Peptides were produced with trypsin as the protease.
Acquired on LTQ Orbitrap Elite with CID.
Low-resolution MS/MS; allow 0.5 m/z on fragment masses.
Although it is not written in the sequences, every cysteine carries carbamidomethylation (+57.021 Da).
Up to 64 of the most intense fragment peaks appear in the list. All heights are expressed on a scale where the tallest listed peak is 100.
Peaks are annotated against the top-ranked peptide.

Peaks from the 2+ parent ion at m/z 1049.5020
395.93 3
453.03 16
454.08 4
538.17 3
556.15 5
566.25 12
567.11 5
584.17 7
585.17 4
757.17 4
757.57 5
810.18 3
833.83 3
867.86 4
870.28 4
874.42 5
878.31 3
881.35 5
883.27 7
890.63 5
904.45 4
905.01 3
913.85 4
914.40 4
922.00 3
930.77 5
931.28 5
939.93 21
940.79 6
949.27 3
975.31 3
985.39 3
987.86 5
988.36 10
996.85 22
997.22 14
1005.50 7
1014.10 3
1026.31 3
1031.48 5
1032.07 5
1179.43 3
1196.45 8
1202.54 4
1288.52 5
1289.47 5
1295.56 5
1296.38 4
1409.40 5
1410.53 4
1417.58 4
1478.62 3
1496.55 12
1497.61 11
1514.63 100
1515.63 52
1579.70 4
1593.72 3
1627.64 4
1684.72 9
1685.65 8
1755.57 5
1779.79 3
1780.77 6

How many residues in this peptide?
Its length is 21 residues.

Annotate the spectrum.
757.17 -> y7, 870.28 -> y8, 1288.52 -> y12, 1417.58 -> y13, 1514.63 -> y14, 1627.64 -> y15, 1684.72 -> y16, 913.85 -> y18++, 584.17 -> b7, 1478.62 -> b15, 1593.72 -> b16, 1779.79 -> b18, 939.93 -> b19++, 1496.55 -> y14-H2O, 453.03 -> b6-H2O, 566.25 -> b7-H2O, 988.36 -> b20-H2O++ or b20-NH3++, 996.85 -> b20++ or y20-H2O++, 454.08 -> b6-H2O isotope, 567.11 -> b7-H2O isotope, 585.17 -> b7 isotope, 1289.47 -> y12 isotope, 1497.61 -> y14-H2O isotope, 1515.63 -> y14 isotope, 1685.65 -> y16 isotope

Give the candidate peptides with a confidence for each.
1. SLAAAGLPESDSELHDSVVNS (confidence 0.99)

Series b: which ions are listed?
b7, b15, b16, b18 and b19.